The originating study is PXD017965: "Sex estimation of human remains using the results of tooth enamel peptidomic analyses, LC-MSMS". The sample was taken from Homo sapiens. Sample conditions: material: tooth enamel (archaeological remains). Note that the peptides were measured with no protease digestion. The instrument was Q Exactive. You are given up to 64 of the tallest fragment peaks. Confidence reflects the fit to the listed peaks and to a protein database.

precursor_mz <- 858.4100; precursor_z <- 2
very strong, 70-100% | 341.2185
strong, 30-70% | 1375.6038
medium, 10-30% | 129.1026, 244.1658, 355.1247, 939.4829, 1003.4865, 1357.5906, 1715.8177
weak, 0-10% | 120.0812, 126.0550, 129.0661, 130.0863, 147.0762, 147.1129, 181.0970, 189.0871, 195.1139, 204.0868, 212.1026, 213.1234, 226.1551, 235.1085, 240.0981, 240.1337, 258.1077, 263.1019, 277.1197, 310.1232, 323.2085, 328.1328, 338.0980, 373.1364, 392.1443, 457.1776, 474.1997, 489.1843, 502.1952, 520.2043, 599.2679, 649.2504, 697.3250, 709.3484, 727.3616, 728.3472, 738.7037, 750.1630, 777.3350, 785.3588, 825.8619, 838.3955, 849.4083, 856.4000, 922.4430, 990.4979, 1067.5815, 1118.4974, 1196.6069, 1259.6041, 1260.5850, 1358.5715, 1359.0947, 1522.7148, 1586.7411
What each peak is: [(147.1129, "y1 +K"), (244.1658, "y2 +P"), (341.2185, "y3 +P"), (939.4829, "y8"), (1067.5815, "y9 +K"), (1196.6069, "y10 +E"), (1586.7411, "y13 +QDF"), (258.1077, "b2 +EQ"), (373.1364, "b3 +D"), (520.2043, "b4 +F"), (649.2504, "b5 +E"), (777.3350, "b6 +K"), (1260.5850, "b10"), (1375.6038, "b11 +D"), (785.3588, "b13++ +PP"), (129.1026, "y1-H2O"), (130.0863, "y1-NH3"), (226.1551, "y2-H2O"), (323.2085, "y3-H2O"), (922.4430, "y8-NH3"), (240.0981, "b2-H2O"), (355.1247, "b3-H2O"), (502.1952, "b4-H2O"), (856.4000, "b7-H2O"), (1357.5906, "b11-H2O"), (1358.5715, "b11-NH3"), (849.4083, "parent-H2O++"), (1715.8177, "parent"), (195.1139, "int. PP"), (235.1085, "int. DF-CO"), (263.1019, "int. DF"), (277.1197, "int. FE"), (392.1443, "int. DFE"), (599.2679, "int. PKEED"), (120.0812, "Imm-F")]
Interpretation: EQDFEKPKEEDPPK
Certainty: 99%
Could also be: none found
Modifications: none | Elemental formula: C75H114N18O28 | Mass error: +0.3 ppm | Cleavages seen: 10 of 13 | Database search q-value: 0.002 | From protein: Enamelin (ENAM, Q9NRM1) | Taxon: Homo sapiens | Residues whose order the peaks leave open: P7-E10